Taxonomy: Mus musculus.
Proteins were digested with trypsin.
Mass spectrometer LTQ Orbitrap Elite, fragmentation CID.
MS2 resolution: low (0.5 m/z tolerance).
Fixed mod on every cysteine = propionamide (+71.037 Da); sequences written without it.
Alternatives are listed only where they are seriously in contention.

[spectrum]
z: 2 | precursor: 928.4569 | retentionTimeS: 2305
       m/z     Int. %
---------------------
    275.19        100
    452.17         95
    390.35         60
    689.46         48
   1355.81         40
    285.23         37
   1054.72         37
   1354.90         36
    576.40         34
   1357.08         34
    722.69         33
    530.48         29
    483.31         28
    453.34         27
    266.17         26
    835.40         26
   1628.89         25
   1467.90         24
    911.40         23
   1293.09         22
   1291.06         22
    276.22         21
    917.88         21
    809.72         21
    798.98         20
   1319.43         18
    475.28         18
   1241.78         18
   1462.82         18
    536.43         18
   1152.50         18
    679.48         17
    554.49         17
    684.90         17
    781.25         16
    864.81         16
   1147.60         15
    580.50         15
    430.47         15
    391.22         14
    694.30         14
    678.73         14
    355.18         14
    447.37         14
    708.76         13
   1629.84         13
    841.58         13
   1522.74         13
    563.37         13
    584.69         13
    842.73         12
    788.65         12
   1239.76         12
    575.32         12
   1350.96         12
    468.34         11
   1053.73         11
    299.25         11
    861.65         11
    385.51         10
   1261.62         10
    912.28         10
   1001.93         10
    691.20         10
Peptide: VQPPAADM[+15.9949]NQVIWDQK
Match confidence: confident
Formula: C81H126N22O26S; Cleavages seen: 7 of 15; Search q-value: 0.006; From protein: GLI pathogenesis-related 1 like 3 (Glipr1l3, A0A1W2P7V2); Location: 56-71; Species: Mus musculus; Observed mass: 1854.899 Da; Residues the ladder does not order: V1-Q2, P3-D7, M8-Q10, Q15-K16
What each peak is:
y2: 275.19
y3: 390.35
y3 13C: 391.22
b5-H2O: 475.28
a6: 536.43
y4: 576.40
b7: 679.48
y5: 689.46
y6: 788.65
y14: 1628.89
y14 13C: 1629.84